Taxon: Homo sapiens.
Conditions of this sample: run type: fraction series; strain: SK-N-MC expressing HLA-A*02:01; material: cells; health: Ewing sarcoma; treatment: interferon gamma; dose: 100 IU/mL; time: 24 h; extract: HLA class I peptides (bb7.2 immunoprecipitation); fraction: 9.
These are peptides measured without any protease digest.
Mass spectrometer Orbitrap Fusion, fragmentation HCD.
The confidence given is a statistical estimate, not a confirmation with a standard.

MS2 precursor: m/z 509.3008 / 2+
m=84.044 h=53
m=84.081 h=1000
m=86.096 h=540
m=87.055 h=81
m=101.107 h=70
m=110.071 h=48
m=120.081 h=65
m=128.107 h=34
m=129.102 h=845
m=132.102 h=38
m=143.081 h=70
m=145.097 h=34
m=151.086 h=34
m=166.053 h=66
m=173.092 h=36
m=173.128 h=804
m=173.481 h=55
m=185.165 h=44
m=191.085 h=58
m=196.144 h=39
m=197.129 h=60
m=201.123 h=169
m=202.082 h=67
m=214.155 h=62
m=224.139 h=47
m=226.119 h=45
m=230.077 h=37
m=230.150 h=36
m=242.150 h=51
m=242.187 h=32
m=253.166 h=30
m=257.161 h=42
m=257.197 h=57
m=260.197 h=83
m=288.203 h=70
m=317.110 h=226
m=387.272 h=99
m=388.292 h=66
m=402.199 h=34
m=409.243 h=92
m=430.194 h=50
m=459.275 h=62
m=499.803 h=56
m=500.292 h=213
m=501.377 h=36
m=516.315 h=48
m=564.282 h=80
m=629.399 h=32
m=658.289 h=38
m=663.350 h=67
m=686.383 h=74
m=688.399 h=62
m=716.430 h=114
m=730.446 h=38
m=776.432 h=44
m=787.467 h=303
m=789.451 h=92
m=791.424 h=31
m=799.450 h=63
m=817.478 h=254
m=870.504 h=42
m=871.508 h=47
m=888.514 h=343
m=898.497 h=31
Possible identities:
* SLSNDIKKL [confident, 99%]
Chemical formula: C44H80N12O15
Theoretical neutral mass: 1016.5866 Da
Precursor mass error: +0.4 ppm
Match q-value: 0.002
Protein: WD repeat-containing protein 11 (WDR11, Q9BZH6)
Order not fixed by the main ion series: S1-L2
Interpreted peaks: 84.081 (immonium K-NH3); 86.096 (immonium L/I); 87.055 (immonium N); 101.107 (immonium K); 132.102 (y1); 173.128 (a2); 201.123 (b2); 242.187 (y2-H2O); 260.197 (y2); 317.110 (SND internal); 388.292 (y3); 402.199 (b4); 409.243 (y7++); 430.194 (LSND internal); 500.292 (precursor-H2O++); 501.377 (y4); 730.446 (y6); 817.478 (y7)